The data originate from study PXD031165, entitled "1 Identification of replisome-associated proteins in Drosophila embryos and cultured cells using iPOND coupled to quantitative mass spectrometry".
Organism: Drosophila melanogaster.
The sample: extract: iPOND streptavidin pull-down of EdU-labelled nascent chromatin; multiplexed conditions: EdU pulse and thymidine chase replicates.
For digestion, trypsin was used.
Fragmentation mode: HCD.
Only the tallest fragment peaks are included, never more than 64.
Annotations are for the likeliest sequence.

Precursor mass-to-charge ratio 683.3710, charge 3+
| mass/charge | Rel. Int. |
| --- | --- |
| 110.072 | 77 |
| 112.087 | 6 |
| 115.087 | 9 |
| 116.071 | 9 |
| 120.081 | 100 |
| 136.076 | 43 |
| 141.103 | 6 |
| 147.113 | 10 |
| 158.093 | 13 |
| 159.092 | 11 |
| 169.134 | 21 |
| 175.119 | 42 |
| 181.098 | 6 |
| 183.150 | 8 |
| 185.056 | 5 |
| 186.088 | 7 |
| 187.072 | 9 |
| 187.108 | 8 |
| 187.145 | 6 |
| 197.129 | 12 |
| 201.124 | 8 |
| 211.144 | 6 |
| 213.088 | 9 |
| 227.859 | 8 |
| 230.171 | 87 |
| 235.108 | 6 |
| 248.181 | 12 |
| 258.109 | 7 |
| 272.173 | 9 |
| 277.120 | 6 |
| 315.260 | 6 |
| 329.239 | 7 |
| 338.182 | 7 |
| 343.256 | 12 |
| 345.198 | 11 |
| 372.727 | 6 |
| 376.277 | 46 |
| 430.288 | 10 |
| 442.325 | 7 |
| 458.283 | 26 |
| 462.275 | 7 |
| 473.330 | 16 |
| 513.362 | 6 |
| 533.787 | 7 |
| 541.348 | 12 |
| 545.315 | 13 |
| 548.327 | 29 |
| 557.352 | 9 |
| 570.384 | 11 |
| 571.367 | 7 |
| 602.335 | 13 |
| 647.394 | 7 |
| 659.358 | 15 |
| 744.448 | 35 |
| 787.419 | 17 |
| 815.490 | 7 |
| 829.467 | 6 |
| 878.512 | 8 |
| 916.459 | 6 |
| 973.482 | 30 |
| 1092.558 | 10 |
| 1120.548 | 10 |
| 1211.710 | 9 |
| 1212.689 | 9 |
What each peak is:
120.081: imm. F
230.171: whole tag
376.277: y1
744.448: y5
973.482: b8
548.327: y3
458.283: b2
787.419: b6
659.358: b5
545.315: b3
602.335: b4
345.198: b1
430.288: a2
1120.548: b9
1092.558: a9
647.394: y4
815.490: y6
916.459: b7
372.727: y5^2
Shortlist:
  (tmt)-DISGGQEGFLAPVGDK(tmt), probability 0.99
Mass error: -3.9 ppm
Matched intensity: 48%
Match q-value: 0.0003
Protein match: Without children, isoform B (woc, A8JRE3)
Position in protein: 732-747
Order not fixed by the main ion series: G14-D15